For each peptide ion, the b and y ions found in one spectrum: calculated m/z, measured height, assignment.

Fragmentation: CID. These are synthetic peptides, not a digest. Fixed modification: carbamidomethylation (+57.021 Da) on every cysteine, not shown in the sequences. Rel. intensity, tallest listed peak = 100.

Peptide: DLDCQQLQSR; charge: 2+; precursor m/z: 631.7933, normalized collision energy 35
229.118 (5.9%) b2
262.151 (27.9%) y2
316.180 (1.5%) y5²⁺
344.145 (7.4%) b3
390.210 (33.8%) y3
460.224 (11.8%) y7²⁺
503.294 (35.3%) y4
504.176 (13.2%) b4
517.738 (100.0%) y8²⁺
574.280 (11.8%) y9²⁺
759.411 (25.0%) y6
760.293 (17.7%) b6
873.377 (22.1%) b7
919.441 (5.9%) y7
1001.436 (17.7%) b8
1034.468 (20.6%) y8
1088.468 (8.8%) b9

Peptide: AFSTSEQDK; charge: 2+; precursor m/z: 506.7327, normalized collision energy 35
219.113 (25.0%) b2
262.140 (2.0%) y2
306.145 (7.0%) b3
390.198 (3.0%) y3
397.680 (6.0%) y7²⁺
407.193 (2.0%) b4
471.214 (6.0%) y8²⁺
494.225 (2.0%) b5
519.241 (5.0%) y4
606.273 (15.0%) y5
623.267 (1.0%) b6
707.321 (17.0%) y6
751.326 (2.0%) b7
794.353 (100.0%) y7
866.353 (3.0%) b8

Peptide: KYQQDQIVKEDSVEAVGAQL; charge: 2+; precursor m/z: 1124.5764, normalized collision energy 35
388.219 (2.0%) y4
420.224 (3.0%) b3
487.287 (8.0%) y5
548.283 (3.0%) b4
558.325 (10.0%) y6
623.320 (1.0%) y12²⁺
630.833 (2.0%) b10²⁺
663.310 (28.0%) b5
687.367 (9.0%) y7
688.346 (9.0%) b11²⁺
729.396 (5.0%) y14²⁺
731.862 (4.0%) b12²⁺
781.396 (5.0%) b13²⁺
786.436 (3.0%) y8
791.368 (9.0%) b6
793.425 (2.0%) y15²⁺
845.918 (5.0%) b14²⁺
850.939 (3.0%) y16²⁺
873.468 (9.0%) y9
881.436 (17.0%) b15²⁺
904.452 (29.0%) b7
914.968 (6.0%) y17²⁺
930.971 (84.0%) b16²⁺
959.481 (18.0%) b17²⁺
988.495 (3.0%) y10
995.000 (61.0%) b18²⁺
1003.521 (100.0%) b8
1059.029 (84.0%) b19²⁺
1060.529 (17.0%) y19²⁺
1131.616 (9.0%) b9
1245.632 (43.0%) y12
1260.658 (13.0%) b10
1344.701 (20.0%) y13
1375.685 (47.0%) b11
1457.785 (5.0%) y14
1462.717 (7.0%) b12
1561.786 (39.0%) b13
1585.843 (18.0%) y15
1690.828 (33.0%) b14
1700.870 (4.0%) y16
1761.865 (20.0%) b15
1828.929 (2.0%) y17
1860.934 (10.0%) b16
1917.955 (2.0%) b17
1988.992 (3.0%) b18

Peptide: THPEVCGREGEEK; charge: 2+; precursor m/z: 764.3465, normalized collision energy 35
239.114 (11.0%) b2
276.155 (1.0%) y2
462.219 (2.0%) y4
465.209 (1.0%) b4
532.245 (2.0%) y9²⁺
564.278 (2.0%) b5
626.772 (3.0%) b11²⁺
645.293 (100.0%) y11²⁺
691.294 (10.0%) b12²⁺
713.823 (4.0%) y12²⁺
724.308 (2.0%) b6
747.363 (4.0%) y6
804.385 (2.0%) y7
937.431 (1.0%) b8
964.415 (5.0%) y8
1063.484 (5.0%) y9
1066.474 (3.0%) b9
1192.526 (1.0%) y10
1252.537 (5.0%) b11
1289.579 (62.0%) y11

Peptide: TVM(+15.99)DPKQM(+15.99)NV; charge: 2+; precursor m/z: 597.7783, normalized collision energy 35
201.123 (5.0%) b2
232.129 (6.0%) y2
348.159 (7.0%) b3
379.165 (4.0%) y3
463.186 (21.0%) b4
482.217 (4.0%) b8²⁺
497.720 (100.0%) y8²⁺
507.223 (5.0%) y4
539.239 (32.0%) b9²⁺
547.254 (2.0%) y9²⁺
560.238 (1.0%) b5
635.318 (2.0%) y5
688.333 (3.0%) b6
732.371 (37.0%) y6
816.392 (6.0%) b7
847.398 (21.0%) y7
963.427 (15.0%) b8
994.433 (20.0%) y8